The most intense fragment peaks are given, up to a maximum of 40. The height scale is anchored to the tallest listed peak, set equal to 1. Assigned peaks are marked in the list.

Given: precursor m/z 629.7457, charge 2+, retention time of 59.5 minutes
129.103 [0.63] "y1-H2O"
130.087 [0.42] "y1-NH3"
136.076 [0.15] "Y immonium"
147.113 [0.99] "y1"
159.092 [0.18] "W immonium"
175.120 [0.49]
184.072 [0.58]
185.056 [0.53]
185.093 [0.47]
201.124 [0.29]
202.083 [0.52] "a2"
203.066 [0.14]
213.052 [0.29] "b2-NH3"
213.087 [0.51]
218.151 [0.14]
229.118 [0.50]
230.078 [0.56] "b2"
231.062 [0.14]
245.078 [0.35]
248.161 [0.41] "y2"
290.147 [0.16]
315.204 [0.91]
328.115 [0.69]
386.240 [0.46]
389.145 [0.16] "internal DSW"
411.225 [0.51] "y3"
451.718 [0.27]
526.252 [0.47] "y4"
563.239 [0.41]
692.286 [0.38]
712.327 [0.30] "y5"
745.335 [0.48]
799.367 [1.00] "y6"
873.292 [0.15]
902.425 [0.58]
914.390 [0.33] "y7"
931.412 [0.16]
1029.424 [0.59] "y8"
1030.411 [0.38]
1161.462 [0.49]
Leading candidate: NDN(+0.98)DSWDYTK
How sure: 85%
Formula: C53H71N13O23
Calculated monoisotopic mass: 1257.4786 Da
Share of listed intensity explained: 44%
Protein: Heterogeneous nuclear ribonucleoprotein L-like (HNRNPLL, Q8WVV9)
Position in protein: 252-261
Residues the ladder does not order: N1-D2

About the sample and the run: The sample was taken from Homo sapiens. Experimental condition: method: Q Exactive, LC-MS/MS. Protease: trypsin. MS2 fragmentation method: HCD.